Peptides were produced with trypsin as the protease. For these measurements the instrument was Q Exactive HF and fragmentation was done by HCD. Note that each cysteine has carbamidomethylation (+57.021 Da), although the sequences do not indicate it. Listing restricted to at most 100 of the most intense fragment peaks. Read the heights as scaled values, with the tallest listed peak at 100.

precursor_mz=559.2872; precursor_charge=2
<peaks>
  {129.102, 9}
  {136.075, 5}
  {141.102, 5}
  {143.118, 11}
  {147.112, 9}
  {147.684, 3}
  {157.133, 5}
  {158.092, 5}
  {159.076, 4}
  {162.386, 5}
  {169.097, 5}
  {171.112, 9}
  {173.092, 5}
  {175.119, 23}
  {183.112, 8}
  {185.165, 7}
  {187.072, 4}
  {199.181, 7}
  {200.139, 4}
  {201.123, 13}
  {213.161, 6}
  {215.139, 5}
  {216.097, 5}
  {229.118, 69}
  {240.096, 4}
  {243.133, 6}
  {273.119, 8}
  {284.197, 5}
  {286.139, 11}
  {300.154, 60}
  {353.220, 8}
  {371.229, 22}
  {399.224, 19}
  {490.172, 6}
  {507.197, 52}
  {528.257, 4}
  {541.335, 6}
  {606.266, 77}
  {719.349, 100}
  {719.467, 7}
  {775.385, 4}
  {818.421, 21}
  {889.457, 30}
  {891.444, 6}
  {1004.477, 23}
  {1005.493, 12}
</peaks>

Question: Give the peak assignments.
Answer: y1 (175.119) | y4 (507.197) | y5 (606.266) | y6 (719.349) | y7 (818.421) | y8 (889.457) | y9 (1004.477) | b2 (229.118) | b3 (300.154) | b4 (399.224) | y1-NH3 (158.092) | y2-NH3 (273.119) | y4-NH3 (490.172) | a2 (201.123) | a4 (371.229) | int. AV-CO (143.118) | int. DA-CO (159.076) | int. AV (171.112) | int. VI-CO (185.165) | int. DA (187.072) | int. VI (213.161) | int. AVI (284.197) | int. DAV (286.139)

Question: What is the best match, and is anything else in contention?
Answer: IDAVIVGCDR, firm